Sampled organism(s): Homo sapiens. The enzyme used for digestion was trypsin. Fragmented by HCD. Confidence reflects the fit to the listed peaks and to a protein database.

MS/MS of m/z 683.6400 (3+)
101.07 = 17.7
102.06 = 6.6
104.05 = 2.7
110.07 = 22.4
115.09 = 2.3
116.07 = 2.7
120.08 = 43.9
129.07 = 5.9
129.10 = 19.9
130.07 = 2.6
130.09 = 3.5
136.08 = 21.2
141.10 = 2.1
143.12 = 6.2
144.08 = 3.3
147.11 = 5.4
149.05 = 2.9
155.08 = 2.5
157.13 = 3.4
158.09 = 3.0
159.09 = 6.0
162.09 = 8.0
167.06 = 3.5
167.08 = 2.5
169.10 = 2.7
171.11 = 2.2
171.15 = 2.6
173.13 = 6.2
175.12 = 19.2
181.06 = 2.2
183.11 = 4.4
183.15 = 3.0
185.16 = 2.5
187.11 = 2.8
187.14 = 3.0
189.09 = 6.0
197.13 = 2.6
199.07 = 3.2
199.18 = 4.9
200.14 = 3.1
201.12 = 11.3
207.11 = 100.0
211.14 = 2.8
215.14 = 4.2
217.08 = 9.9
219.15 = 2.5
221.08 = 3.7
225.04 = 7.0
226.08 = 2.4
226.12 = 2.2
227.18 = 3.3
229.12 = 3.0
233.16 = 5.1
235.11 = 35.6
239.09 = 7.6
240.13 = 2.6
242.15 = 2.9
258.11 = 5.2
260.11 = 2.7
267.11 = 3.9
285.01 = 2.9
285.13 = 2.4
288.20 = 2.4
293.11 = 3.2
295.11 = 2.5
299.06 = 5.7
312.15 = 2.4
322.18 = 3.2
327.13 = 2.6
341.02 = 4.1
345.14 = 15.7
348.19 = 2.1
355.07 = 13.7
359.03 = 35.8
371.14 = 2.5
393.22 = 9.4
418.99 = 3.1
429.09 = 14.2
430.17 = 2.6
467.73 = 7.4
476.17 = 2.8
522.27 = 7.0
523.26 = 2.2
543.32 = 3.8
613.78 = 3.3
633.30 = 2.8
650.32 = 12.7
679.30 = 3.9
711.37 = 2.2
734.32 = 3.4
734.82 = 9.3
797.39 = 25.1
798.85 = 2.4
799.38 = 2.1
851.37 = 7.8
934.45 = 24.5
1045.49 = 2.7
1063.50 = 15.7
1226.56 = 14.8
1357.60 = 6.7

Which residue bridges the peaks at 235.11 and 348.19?
The residue mass of leucine or isoleucine (L/I) is 113.08, which matches the gap of 113.08.

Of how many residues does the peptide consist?
16 residues.

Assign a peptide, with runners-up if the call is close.
SFISEQMYEHFQEAFR
Conf.: 0.90

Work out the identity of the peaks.
- 101.07: imm. Q
- 102.06: imm. E
- 104.05: imm. M
- 110.07: imm. H
- 120.08: imm. F
- 136.08: imm. Y
- 158.09: y1-17
- 173.13: internal IS-28
- 175.12: y1
- 183.11: internal IS-18
- 189.09: internal SE-28
- 199.07: internal SE-18
- 201.12: internal IS
- 207.11: a2
- 217.08: internal SE
- 235.11: b2
- 258.11: internal EQ
- 260.11: internal QM
- 285.13: internal HF
- 293.11: internal YE
- 322.18: y2
- 327.13: internal SEQ-18
- 345.14: internal SEQ
- 348.19: b3
- 393.22: y3
- 430.17: internal YEH
- 467.73: y7^2
- 522.27: y4
- 613.78: y9^2
- 633.30: y5-17
- 650.32: y5
- 679.30: y10^2
- 734.32: y11-18^2
- 734.82: y11-17^2
- 797.39: y6
- 798.85: y12-18^2
- 851.37: y13^2
- 934.45: y7
- 1045.49: y8-18
- 1063.50: y8
- 1226.56: y9
- 1357.60: y10

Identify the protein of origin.
Nuclear body protein SP140 (SP140, Q13342), residues 71 to 86.

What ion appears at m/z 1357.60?
m/z 1357.60 is labelled y10, which refers to the last 10 residues (MYEHFQEAFR), charge 1+.

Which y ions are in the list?
y1, y2, y3, y4, y5, y6, y7, y8, y9, y10 and y13.